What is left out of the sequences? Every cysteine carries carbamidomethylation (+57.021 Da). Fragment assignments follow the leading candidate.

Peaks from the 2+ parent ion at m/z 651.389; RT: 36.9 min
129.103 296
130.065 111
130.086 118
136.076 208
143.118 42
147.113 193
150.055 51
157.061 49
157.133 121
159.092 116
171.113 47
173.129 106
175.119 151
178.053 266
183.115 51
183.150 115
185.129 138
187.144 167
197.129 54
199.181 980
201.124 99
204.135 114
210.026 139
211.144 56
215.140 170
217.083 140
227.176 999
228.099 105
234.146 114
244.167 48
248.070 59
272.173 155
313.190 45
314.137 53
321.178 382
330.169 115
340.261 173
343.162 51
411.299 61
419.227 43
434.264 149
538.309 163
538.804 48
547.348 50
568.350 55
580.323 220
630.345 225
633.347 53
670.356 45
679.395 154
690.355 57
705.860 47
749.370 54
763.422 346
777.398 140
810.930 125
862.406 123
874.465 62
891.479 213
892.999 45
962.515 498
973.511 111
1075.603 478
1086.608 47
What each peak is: 227.176 b2 | 199.181 a2 | 962.515 y9 | 1075.603 y10 | 321.178 y3 | 763.422 y7 | 129.103 y1-H2O | 891.479 y8 | 147.113 y1 | 340.261 b3 | 538.309 y10++ | 434.264 y4 | 217.083 internal SE | 185.129 internal LA | 157.133 internal LA-CO | 130.086 y1-NH3 | 330.169 internal SEL | 234.146 y2 | 173.129 internal IS-CO | 201.124 internal IS | 874.465 y8-NH3 | 411.299 b4 | 183.115 internal IS-H2O | 547.348 y5 | 313.190 internal LAQ
First choice: LLLAQSELISSK - secure, 99%
Chemical formula: C58H104N14O19
Calculated monoisotopic mass: 1300.7602 Da
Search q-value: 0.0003
Organism: Dictyostelium discoideum

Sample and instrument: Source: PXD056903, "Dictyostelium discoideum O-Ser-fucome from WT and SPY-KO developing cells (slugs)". Sample organism: Dictyostelium discoideum. Experimental condition: strain: AX3; genotype: wild type; treatment: immunoprecipitation with anti-O-Ser-fucose antibody; extract: anti-FOS immunoprecipitate. Proteins were digested with trypsin. Acquisition details: instrument Q Exactive Plus, fragmentation HCD.